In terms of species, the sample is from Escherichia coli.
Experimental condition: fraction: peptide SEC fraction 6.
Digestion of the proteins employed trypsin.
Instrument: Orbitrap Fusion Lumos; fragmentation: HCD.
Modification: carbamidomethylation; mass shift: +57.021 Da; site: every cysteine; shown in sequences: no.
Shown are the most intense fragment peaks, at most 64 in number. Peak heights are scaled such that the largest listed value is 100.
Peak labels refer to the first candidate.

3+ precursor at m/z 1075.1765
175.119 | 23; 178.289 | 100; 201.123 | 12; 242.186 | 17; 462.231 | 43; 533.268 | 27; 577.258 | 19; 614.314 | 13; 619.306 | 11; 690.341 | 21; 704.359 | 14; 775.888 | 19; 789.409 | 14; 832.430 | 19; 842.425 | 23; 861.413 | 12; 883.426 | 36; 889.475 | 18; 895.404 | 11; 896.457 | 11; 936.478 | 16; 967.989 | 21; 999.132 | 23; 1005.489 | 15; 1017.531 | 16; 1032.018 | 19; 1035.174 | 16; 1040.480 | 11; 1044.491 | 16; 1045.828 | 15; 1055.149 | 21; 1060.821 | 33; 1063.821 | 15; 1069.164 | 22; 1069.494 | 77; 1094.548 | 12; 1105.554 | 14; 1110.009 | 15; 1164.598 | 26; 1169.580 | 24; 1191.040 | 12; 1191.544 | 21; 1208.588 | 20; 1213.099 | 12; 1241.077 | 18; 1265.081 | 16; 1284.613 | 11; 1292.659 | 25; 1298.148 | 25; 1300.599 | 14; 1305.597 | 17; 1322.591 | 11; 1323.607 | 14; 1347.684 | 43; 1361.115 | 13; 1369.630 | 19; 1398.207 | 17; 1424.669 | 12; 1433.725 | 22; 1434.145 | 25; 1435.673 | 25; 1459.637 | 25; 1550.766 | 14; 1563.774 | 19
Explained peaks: y1 175.119, y4 462.231, y19^2 1044.491, y20^2 1110.009, y21^2 1191.544, y22^2 1241.077, y23^2 1305.597, y24^2 1369.630, y25^2 1434.145, y26^3 999.132, b5 614.314, b7 842.425, b8 1005.489, b12 1459.637, y24-17^2 1361.115, a2 201.123, precursor-18^3 1069.164, precursor-17^3 1069.494
Proposed sequence: DIKEQEVYMGEIPLMTDNGTFVINGTER with an aluminium ion in place of three protons (+23.958 Da); the site is not settled
Chance of being right: 40%
Also possible: none of these (confidence 60%)
Neutral mass: 3222.508 Da